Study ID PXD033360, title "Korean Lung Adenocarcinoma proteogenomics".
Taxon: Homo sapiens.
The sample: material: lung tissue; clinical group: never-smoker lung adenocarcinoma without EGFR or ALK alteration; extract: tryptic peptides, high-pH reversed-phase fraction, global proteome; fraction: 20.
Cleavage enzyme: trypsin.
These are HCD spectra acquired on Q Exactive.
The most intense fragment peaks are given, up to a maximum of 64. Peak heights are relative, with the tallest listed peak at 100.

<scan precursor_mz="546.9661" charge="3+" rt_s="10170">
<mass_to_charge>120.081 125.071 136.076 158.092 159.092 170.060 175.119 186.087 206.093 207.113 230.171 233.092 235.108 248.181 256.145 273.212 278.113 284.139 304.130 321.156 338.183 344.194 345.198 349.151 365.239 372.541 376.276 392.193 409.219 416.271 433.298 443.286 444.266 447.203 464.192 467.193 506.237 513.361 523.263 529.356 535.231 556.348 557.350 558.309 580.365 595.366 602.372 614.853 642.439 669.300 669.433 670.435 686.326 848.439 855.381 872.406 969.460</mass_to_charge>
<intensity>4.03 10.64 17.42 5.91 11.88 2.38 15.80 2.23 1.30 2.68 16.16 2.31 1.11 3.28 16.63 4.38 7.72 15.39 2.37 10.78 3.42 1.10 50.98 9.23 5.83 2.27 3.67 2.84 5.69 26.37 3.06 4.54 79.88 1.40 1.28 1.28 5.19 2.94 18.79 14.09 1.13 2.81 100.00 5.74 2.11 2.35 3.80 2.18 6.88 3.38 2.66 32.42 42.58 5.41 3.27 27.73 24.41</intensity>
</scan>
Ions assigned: b3 = 557.350 | b2 = 444.266 | b1 = 345.198 | y5 = 686.326 | b4 = 670.435 | y6 = 872.406 | a2 = 416.271 | y7 = 969.460 | y4 = 523.263 | imm Y = 136.076 | internal PW-CO = 256.145 | intact tag = 230.171 | y1 = 175.119 | internal PW = 284.139 | a3 = 529.356 | imm W = 159.092 | y2-NH3 = 321.156 | internal YNA = 349.151 | internal YN = 278.113 | a4 = 642.439 | y1-NH3 = 158.092 | y3 = 409.219 | y4-NH3 = 506.237 | y2 = 338.183 | y5-NH3 = 669.300 | y6-NH3 = 855.381 | y3-NH3 = 392.193 | internal AY-CO = 207.113 | internal NA = 186.087 | internal PWY = 447.203 | internal WYN = 464.192 | internal WYNA = 535.231 | internal AY = 235.108
Proposed peptides:
1) [TMT6plex]-DVLLPWYNAYR - 99%
Formula: C76[13C]4H116N17[15N]O19; Calculated mass: 1637.8769 Da; Backbone bonds with an ion: 10 of 10; Source protein: Isoleucine--tRNA ligase, cytoplasmic (IARS1, P41252)